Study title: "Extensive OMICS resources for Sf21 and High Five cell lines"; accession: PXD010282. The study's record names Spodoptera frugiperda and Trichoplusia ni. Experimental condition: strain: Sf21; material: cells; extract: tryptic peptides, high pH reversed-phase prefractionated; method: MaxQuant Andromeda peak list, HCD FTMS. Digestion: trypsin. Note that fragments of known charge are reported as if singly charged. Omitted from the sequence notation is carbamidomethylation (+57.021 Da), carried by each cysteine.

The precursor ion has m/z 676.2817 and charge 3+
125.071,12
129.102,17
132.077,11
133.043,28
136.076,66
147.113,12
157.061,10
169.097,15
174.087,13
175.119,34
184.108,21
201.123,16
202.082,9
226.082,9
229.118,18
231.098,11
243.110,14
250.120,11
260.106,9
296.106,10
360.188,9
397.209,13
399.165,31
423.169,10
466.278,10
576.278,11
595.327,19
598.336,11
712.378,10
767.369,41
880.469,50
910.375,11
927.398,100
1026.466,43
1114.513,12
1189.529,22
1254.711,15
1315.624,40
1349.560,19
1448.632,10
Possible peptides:
  NSM(ox)TEVCYVCGDEYKR (confidence 0.99)
Error: +0.1 ppm
Share of listed intensity explained: 56%
Cleavages seen: 9 of 15
Measured neutral mass: 2025.823 Da
Order not fixed by the main ion series: N1-S2, M3-E5, G11-E13, Y14-K15
Labelled peaks: [(927.398, "y7"), (136.076, "immonium Y"), (1026.466, "y8"), (767.369, "y6"), (175.119, "y1"), (133.043, "immonium C(cam)"), (1189.529, "y9"), (1349.560, "y10"), (229.118, "int. EV"), (201.123, "int. EV-CO"), (174.087, "a2"), (910.375, "y7-NH3"), (231.098, "int. TE"), (1448.632, "y11"), (423.169, "int. VCY"), (466.278, "y3"), (202.082, "b2"), (260.106, "int. VC")]